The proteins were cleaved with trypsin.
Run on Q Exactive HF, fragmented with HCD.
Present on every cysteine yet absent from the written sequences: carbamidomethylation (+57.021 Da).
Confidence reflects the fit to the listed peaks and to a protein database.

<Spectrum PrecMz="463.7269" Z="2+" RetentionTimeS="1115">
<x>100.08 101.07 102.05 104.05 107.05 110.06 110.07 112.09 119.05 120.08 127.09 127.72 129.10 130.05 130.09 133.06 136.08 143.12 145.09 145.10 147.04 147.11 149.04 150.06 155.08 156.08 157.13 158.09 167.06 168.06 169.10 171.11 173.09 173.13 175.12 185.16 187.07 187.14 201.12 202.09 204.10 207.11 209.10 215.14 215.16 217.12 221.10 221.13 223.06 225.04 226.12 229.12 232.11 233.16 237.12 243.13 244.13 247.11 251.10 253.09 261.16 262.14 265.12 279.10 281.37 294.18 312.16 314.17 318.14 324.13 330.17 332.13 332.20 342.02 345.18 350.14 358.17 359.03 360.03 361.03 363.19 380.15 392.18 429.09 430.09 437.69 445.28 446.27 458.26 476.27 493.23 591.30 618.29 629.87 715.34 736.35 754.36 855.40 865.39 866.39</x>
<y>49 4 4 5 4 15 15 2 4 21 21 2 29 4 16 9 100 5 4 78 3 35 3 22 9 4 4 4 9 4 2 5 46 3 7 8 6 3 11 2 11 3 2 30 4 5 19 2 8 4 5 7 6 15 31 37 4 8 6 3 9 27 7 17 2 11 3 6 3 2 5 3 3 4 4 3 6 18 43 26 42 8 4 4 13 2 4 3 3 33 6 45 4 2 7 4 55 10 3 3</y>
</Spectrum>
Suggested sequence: ATYDITDK
Conf.: 99%
Elemental formula: C40H63N9O16; Precursor mass error: -0.0 ppm; Share of listed intensity explained: 55%; Bond coverage: 7 of 7; Observed mass: 925.439 Da; Specificity: one end was not made by the enzyme; Residues the ladder does not order: none
Interpreted peaks:
y1: 147.11
y2: 262.14
y3: 363.19
y4: 476.27
y5: 591.30
y6: 754.36
y7: 855.40
b2: 173.09
y1-18: 129.10
y1-17: 130.09
y3-18: 345.18
y4-18: 458.26
y6-18: 736.35
b2-18: 155.08
b3-18: 318.14
a2: 145.10
int IT-28: 187.14
int DI-28: 201.12
int IT: 215.14
int DI: 229.12
int TY-28: 237.12
int TY-18: 247.11
int YD-28: 251.10
int TY: 265.12
int YD: 279.10
int DIT-18: 312.16
int DIT: 330.17
int TYD: 380.15
int YDI: 392.18
int TYDI: 493.23
imm(Y): 136.08